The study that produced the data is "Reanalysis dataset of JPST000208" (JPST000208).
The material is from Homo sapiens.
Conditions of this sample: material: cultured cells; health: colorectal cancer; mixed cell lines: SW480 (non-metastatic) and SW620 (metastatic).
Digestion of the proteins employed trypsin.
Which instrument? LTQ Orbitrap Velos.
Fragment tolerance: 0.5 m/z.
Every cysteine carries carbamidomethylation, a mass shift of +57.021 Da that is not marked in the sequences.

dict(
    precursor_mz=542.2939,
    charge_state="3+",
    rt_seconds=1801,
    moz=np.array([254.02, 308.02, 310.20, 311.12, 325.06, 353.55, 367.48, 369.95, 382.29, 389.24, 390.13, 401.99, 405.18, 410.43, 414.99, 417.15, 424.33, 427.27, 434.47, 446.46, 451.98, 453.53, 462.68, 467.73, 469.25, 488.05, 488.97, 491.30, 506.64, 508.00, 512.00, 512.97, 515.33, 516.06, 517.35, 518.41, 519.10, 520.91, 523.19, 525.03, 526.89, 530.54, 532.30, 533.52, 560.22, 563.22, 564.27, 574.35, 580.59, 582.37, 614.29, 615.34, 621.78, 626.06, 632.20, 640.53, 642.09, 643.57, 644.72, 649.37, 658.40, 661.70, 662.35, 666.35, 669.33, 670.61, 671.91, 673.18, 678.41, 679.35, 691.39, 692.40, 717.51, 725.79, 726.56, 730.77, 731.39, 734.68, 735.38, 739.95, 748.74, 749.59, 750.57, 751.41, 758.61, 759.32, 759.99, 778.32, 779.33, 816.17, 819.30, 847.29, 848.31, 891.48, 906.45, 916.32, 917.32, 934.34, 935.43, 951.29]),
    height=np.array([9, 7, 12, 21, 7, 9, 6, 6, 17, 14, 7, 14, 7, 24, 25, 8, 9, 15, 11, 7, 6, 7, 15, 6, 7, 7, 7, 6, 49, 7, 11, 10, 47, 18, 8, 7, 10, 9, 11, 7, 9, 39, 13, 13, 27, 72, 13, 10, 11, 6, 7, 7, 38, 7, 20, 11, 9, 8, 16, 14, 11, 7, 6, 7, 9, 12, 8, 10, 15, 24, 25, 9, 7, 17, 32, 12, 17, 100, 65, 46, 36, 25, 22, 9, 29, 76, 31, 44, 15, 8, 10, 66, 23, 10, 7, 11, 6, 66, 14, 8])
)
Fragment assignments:
734.68 → y12^2+
563.22 → y5
934.34 → b8
847.29 → b7
739.95 → b13^2+
778.32 → y7
691.39 → y6
848.31 → b7 13C
779.33 → y7 13C
935.43 → b8 13C
564.27 → y5 13C
310.20 → y2
658.40 → b12^2+
916.32 → b8-H2O
891.48 → y8
692.40 → y6 13C
424.33 → b7^2+
254.02 → b3-NH3
467.73 → b8^2+
Matches:
* GVNRFCLSKPGVYK (0.99)
Chemical formula: C73H117N21O19S
Precursor error: +2.7 ppm
Bonds covered: 7 of 13
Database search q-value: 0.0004
Neutral mass: 1623.860 Da